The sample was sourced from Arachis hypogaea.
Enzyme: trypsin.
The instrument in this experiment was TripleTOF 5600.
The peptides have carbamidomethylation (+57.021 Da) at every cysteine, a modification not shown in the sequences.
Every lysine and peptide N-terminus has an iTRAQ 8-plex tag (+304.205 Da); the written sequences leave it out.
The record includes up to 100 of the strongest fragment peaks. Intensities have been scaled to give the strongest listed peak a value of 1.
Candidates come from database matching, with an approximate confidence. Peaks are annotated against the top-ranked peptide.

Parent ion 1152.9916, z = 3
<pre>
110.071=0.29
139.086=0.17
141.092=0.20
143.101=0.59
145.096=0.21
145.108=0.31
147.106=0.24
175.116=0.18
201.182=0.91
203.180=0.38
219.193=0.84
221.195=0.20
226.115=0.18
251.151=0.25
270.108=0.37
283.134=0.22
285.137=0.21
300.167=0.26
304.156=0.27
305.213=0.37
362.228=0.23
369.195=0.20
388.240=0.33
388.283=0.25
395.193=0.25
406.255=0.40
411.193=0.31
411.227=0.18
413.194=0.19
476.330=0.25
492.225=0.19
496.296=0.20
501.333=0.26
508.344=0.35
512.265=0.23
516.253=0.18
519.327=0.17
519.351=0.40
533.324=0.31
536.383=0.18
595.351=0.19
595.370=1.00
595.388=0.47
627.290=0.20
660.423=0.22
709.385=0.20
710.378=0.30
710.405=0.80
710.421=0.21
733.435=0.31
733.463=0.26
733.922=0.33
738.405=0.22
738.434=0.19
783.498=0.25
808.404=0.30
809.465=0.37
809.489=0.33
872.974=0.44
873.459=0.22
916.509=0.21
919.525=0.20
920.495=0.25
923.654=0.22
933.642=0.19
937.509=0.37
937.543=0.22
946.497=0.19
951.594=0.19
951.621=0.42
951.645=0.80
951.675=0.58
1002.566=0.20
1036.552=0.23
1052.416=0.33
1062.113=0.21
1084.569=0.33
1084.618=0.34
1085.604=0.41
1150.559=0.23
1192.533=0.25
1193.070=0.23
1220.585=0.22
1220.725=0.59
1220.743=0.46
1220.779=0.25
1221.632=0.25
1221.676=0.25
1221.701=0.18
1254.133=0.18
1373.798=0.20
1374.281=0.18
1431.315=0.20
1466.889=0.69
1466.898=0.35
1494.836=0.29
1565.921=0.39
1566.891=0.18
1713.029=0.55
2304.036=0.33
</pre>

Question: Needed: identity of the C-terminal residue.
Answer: Lysine, i.e. K.

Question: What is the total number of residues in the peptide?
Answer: The peptide has 23 residues.

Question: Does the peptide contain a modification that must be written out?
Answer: Yes. Reportable: deamidation on N20.

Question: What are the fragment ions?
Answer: 508.344 -> y2, 595.370 -> y3, 710.405 -> y4, 809.465 -> y5, 937.509 -> y6, 1221.632 -> y8, 872.974 -> y13++, 946.497 -> y14++, 406.255 -> b1, 519.351 -> b2, 951.645 -> b3, 476.330 -> b3++, 1220.743 -> b6, 660.423 -> b7++, 1466.889 -> b8, 1565.921 -> b9, 1713.029 -> b10, 1062.113 -> b14++, 1374.281 -> b19++, 919.525 -> y6-H2O, 920.495 -> y6-NH3, 501.333 -> b2-H2O, 933.642 -> b3-H2O, 1494.836 -> b22-H2O++, 923.654 -> a3, 270.108 -> int(PGD), 413.194 -> int(HFQ), 512.265 -> int(HFQV), 110.071 -> Imm-H, 305.213 -> tag ion

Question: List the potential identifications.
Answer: TLKPGDVFVFPQGQLHFQVN(deam)SGK (very high, 99%)

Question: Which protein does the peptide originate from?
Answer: Germin-like protein (OxOxs, A7LIS5), residues 136 to 158; it is shared, with other genes numbering 2.

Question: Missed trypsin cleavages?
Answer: Count: 0.